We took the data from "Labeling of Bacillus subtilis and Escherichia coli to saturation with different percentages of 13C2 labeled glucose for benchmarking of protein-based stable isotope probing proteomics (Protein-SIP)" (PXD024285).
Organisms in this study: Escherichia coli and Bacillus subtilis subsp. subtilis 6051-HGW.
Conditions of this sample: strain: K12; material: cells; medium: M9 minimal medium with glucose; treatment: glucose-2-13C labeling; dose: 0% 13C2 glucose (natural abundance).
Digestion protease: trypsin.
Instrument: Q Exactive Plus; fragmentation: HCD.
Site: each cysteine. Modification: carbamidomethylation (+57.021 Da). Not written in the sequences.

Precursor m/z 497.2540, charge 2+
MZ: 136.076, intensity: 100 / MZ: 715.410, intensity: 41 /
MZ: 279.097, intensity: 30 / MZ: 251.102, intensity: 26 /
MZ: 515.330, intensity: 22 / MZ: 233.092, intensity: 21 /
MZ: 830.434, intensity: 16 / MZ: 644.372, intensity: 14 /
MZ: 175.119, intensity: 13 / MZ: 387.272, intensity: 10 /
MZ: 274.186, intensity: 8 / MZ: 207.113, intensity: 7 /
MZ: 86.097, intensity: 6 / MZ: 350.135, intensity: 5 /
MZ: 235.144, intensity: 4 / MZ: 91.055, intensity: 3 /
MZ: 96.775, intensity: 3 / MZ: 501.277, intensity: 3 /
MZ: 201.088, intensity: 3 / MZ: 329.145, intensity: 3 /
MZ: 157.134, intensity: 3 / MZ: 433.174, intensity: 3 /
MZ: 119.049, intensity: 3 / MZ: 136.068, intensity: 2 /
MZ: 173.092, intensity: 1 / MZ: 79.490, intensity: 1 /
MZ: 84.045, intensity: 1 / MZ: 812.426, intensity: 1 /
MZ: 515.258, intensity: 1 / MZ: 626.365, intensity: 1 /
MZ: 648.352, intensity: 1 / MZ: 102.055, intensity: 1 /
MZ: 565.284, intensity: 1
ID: YDAEQIVR
Assignment confidence: very high, 99%
Molecular formula: C43H68N12O15 | Theoretical neutral mass: 992.4927 Da | Precursor mass error: +0.7 ppm | Share of listed intensity explained: 84% | Bond coverage: 7 of 7 | Taxon: Escherichia coli | Observed mass: 992.493 Da | Order taken from the database: none
Ion assignments: E-H2O immonium 84.045, L/I immonium 86.097, E immonium 102.055, Y immonium 136.076, AE-CO internal 173.092, y1 175.119, AE internal 201.088, a2 251.102, y2 274.186, b2 279.097, AEQ internal 329.145, b3 350.135, y3 387.272, y4 515.330, y5-H2O 626.365, y5 644.372, y6 715.410, y7-H2O 812.426, y7 830.434